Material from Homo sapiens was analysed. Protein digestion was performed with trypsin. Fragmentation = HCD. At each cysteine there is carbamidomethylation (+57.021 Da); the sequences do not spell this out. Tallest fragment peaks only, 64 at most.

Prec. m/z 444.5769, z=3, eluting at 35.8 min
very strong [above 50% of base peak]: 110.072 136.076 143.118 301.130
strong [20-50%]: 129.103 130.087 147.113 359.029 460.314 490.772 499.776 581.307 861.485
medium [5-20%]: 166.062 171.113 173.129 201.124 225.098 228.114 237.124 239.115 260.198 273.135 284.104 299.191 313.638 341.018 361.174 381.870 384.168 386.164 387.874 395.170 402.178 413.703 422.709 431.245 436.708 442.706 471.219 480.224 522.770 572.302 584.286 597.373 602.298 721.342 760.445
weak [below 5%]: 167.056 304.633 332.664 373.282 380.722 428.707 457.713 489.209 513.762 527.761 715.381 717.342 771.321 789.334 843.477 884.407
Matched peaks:
147.113  y1 +K
260.198  y2 +L
373.282  y3 +L
460.314  y4 +S
597.373  y5 +H
299.191  y5 2+
760.445  y6 +Y
380.722  y6 2+
861.485  y7 +T
431.245  y7 2+
499.776  y8 2+ +H
581.307  y9 2+ +Y
387.874  y9 3+
171.113  b2 +GL
436.708  b7 2+
480.224  b8 2+ +S
129.103  y1-H2O
130.087  y1-NH3
843.477  y7-H2O
490.772  y8-H2O 2+
572.302  y9-H2O 2+
717.342  b6-H2O
471.219  b8-H2O 2+
527.761  b9-H2O 2+
143.118  a2
173.129  int SL-CO
201.124  int SL
225.098  int HS
239.115  int HT
273.135  int YH-CO
301.130  int YH
384.168  int YHT-H2O
402.178  int YHT
489.209  int TYHS
110.072  immonium H
136.076  immonium Y
First choice: GLYHTYHSLLK - 99%
Chemical formula: C63H94N16O16
Theoretical neutral mass: 1330.7034 Da
Precursor mass error: +4.1 ppm
Matched intensity: 77%
Bond coverage: 9 of 10
From protein: Leucine-rich repeat-containing protein 28 (LRRC28, Q86X40)
Residues: 280-290
Organism: Homo sapiens
Order not shown by the fragments: G1-L2